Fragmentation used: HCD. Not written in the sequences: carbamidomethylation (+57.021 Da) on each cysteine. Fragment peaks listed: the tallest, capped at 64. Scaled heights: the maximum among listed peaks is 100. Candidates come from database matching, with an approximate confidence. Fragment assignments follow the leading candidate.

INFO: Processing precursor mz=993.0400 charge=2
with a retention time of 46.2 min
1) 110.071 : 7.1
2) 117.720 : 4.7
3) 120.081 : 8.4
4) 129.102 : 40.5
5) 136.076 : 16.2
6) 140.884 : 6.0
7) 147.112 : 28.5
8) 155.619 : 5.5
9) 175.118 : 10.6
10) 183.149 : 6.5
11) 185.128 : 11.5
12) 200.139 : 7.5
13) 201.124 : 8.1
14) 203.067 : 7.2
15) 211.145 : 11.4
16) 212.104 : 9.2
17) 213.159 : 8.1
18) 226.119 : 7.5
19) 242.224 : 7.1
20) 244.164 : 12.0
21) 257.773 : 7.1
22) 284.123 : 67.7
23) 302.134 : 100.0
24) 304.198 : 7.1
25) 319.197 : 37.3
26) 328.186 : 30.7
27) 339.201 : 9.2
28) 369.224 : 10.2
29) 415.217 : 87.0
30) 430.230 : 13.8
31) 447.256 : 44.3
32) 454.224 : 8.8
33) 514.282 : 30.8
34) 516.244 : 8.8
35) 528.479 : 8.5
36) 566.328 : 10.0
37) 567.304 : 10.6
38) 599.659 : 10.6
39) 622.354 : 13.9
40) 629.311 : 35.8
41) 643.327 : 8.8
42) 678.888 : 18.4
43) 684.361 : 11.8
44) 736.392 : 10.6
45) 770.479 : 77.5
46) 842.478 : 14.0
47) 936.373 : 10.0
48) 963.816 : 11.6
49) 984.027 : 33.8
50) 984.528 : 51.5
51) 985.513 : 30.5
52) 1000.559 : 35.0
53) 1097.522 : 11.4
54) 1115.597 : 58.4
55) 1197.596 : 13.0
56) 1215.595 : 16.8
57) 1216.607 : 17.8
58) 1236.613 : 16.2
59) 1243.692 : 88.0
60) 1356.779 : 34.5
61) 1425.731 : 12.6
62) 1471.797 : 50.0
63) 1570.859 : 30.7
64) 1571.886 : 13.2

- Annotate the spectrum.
  147.112 y1, 319.197 y3, 447.256 y4, 770.479 y7, 1000.559 y9, 1115.597 y10, 1243.692 y11, 622.354 y11(2+), 1356.779 y12, 678.888 y12(2+), 1471.797 y13, 736.392 y13(2+), 1570.859 y14, 842.478 y15(2+), 203.067 b2, 302.134 b3, 415.217 b4, 514.282 b5, 629.311 b6, 985.513 b9, 1215.595 b11, 1425.731 b13, 129.102 y1-18, 200.139 y2-18, 201.124 y2-17, 430.230 y4-17, 284.123 b3-18, 1197.596 b11-18, 984.027 p-18(2+), 984.528 p-17(2+), 183.149 PL-28 internal, 211.145 PL internal, 213.159 VL internal, 328.186 LVD internal, 1216.607 b11+i

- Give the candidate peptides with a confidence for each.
  DSVLVDIKDTEPLIQTAK [near certain, 99%]

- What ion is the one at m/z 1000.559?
  What appears at m/z 1000.559 is y9, namely the last 9 residues (TEPLIQTAK), charge 1+.

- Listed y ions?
  y1, y3, y4, y7, y9, y10, y11, y12, y13, y14 and y15.